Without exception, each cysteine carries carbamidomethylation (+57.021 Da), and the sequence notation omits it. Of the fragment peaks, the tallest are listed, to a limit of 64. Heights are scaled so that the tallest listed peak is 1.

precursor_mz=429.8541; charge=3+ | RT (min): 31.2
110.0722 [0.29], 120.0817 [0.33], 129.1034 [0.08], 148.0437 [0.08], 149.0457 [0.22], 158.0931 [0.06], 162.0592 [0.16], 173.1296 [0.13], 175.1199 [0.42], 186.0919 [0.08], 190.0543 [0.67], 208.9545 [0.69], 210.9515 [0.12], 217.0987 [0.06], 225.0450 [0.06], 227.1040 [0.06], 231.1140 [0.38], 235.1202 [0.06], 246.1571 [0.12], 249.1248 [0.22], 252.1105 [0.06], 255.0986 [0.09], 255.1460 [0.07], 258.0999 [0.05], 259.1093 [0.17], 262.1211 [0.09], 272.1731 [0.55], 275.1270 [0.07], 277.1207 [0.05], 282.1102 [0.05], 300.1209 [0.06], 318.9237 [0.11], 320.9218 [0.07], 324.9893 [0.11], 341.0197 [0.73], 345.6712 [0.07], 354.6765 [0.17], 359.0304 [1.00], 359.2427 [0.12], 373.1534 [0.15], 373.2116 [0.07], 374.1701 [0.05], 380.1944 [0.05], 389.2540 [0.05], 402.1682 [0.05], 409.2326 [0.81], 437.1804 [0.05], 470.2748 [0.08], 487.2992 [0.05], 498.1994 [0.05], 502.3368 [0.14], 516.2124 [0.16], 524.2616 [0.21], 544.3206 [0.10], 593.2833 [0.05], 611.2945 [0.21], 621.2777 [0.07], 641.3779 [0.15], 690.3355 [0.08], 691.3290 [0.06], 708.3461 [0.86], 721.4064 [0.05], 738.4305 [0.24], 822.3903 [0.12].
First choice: (ac)-M(ox)EFNPSDHPR (very high)
Mods: acetylation on the N-terminus and oxidation on M1 | Chemical formula: C54H78N16O19S | Intensity explained: 52% | Backbone bonds with an ion: 8 of 9 | Source protein: Cyclin-Y (CCNY, Q8ND76) | Measured neutral mass: 1286.540 Da | Order not shown by the fragments: E2-F3
Marked peaks:
110.0722 [0.29] [imm(H)], 120.0817 [0.33] [imm(F)], 129.1034 [0.08] [?], 148.0437 [0.08] [?], 149.0457 [0.22] [?], 158.0931 [0.06] [y1-NH3], 162.0592 [0.16] [a1], 173.1296 [0.13] [?], 175.1199 [0.42] [y1], 186.0919 [0.08] [?], 190.0543 [0.67] [b1], 208.9545 [0.69] [?], 210.9515 [0.12] [?], 217.0987 [0.06] [?], 225.0450 [0.06] [?], 227.1040 [0.06] [?], 231.1140 [0.38] [?], 235.1202 [0.06] [internal HP], 246.1571 [0.12] [?], 249.1248 [0.22] [internal EF-CO], 252.1105 [0.06] [?], 255.0986 [0.09] [b2-CH4SO], 255.1460 [0.07] [y2-NH3], 258.0999 [0.05] [?], 259.1093 [0.17] [internal EF-H2O], 262.1211 [0.09] [internal FN], 272.1731 [0.55] [y2], 275.1270 [0.07] [?], 277.1207 [0.05] [internal EF], 282.1102 [0.05] [internal PSD-H2O], 300.1209 [0.06] [internal PSD], 318.9237 [0.11] [?], 320.9218 [0.07] [?], 324.9893 [0.11] [?], 341.0197 [0.73] [?], 345.6712 [0.07] [y6-H2O++], 354.6765 [0.17] [y6++], 359.0304 [1.00] [?], 359.2427 [0.12] [?], 373.1534 [0.15] [?], 373.2116 [0.07] [?], 374.1701 [0.05] [?], 380.1944 [0.05] [?], 389.2540 [0.05] [?], 402.1682 [0.05] [b3-CH4SO], 409.2326 [0.81] [y3], 437.1804 [0.05] [internal PSDH], 470.2748 [0.08] [?], 487.2992 [0.05] [?], 498.1994 [0.05] [?], 502.3368 [0.14] [?], 516.2124 [0.16] [b4-CH4SO], 524.2616 [0.21] [y4], 544.3206 [0.10] [?], 593.2833 [0.05] [y5-H2O], 611.2945 [0.21] [y5], 621.2777 [0.07] [?], 641.3779 [0.15] [?], 690.3355 [0.08] [y6-H2O], 691.3290 [0.06] [?], 708.3461 [0.86] [y6], 721.4064 [0.05] [?], 738.4305 [0.24] [?], 822.3903 [0.12] [y7].

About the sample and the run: This sample is of Homo sapiens origin. Fragmentation used: HCD.